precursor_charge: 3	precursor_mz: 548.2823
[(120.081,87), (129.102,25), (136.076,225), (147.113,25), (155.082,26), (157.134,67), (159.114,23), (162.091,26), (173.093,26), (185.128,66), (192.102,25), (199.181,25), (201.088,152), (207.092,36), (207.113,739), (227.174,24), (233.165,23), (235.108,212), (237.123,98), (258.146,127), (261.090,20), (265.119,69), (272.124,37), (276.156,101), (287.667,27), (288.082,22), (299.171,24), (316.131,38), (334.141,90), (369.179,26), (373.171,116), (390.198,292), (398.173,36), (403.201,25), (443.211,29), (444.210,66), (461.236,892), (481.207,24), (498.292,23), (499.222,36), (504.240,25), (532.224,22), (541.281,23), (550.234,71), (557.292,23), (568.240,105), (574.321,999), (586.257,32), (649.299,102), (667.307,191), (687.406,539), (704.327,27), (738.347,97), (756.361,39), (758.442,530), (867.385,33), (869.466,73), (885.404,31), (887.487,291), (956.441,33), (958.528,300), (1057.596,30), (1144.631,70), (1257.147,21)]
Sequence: SFYTSVAEALLANEK
Match probability: 99%
Also possible: none
Monoisotopic mass: 1641.8250 Da
Error: +0.0 ppm
Share of listed intensity explained: 91%
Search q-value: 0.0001
Measured neutral mass: 1641.825 Da
Matched peaks:
| m/z | ion |
|---|---|
| 120.081 | imm(F) |
| 129.102 | y1-H2O |
| 136.076 | imm(Y) |
| 147.113 | y1 |
| 157.134 | int AL-CO |
| 173.093 | int AE-CO |
| 185.128 | int AL |
| 199.181 | int LL-CO |
| 201.088 | int AE |
| 207.113 | a2 |
| 227.174 | int LL |
| 235.108 | b2 |
| 237.123 | int YT-CO |
| 258.146 | y2-H2O |
| 265.119 | int YT |
| 272.124 | int AEA |
| 276.156 | y2 |
| 287.667 | y5²⁺ |
| 299.171 | int LAN |
| 373.171 | y3-NH3 |
| 390.198 | y3 |
| 398.173 | b3 |
| 444.210 | y4-NH3 |
| 461.236 | y4 |
| 481.207 | b4-H2O |
| 499.222 | b4 |
| 557.292 | y5-NH3 |
| 568.240 | b5-H2O |
| 574.321 | y5 |
| 586.257 | b5 |
| 667.307 | b6-H2O |
| 687.406 | y6 |
| 738.347 | b7-H2O |
| 756.361 | b7 |
| 758.442 | y7 |
| 867.385 | b8-H2O |
| 869.466 | y8-H2O |
| 885.404 | b8 |
| 887.487 | y8 |
| 956.441 | b9 |
| 958.528 | y9 |
| 1057.596 | y10 |
| 1144.631 | y11 |

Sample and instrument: Species in the dataset: Spodoptera frugiperda and Trichoplusia ni. Sample details: strain: High Five; material: cells; extract: tryptic peptides, high pH reversed-phase prefractionated; method: MaxQuant Andromeda peak list, HCD FTMS. Proteins were proteolysed with trypsin. Multiply charged fragments may be listed at their singly charged m/z, since the data were charge-deconvoluted.